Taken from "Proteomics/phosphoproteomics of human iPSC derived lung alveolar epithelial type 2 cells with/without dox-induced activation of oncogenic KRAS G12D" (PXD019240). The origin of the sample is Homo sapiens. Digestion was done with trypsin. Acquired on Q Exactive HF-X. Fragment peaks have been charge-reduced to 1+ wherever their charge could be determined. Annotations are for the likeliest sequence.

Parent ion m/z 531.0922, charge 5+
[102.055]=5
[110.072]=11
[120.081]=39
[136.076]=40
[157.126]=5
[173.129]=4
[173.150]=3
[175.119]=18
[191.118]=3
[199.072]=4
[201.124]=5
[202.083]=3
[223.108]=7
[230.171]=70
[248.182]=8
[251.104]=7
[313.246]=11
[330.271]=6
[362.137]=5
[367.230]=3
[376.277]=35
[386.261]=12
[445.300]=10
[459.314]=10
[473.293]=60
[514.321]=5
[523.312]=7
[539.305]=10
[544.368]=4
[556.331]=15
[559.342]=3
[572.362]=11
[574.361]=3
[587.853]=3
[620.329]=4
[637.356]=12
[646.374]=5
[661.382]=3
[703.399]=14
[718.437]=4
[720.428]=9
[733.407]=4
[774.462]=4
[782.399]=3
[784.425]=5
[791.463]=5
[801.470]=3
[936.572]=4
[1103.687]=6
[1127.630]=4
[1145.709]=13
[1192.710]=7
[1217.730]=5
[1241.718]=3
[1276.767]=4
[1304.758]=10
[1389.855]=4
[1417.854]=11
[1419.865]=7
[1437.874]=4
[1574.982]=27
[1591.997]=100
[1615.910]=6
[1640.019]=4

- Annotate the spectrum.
  102.055 (Imm-E), 120.081 (Imm-F), 136.076 (Imm-Y), 230.171 (intact tag), 376.277 (y1), 445.300 (a2), 459.314 (y2-CH4SO), 473.293 (b2), 523.312 (y2), 544.368 (a3), 559.342 (internal SK[+229.1629]N), 572.362 (b3), 620.329 (y3-NH3), 637.356 (y3), 646.374 (internal SSK[+229.1629]N), 720.428 (y4-CH4SO), 784.425 (y4), 791.463 (y5-CH4SO), 1103.687 (b6), 1217.730 (b7), 1276.767 (a8), 1304.758 (b8), 1389.855 (a9), 1417.854 (b9), 1615.910 (b11-H2O)

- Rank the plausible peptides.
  {"DK[+229.1629]VSSK[+229.1629]NSLESYAFNM[+15.9949]K[+229.1629]": 0.99}

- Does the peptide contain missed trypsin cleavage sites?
  It contains 2, located after K2 and K6.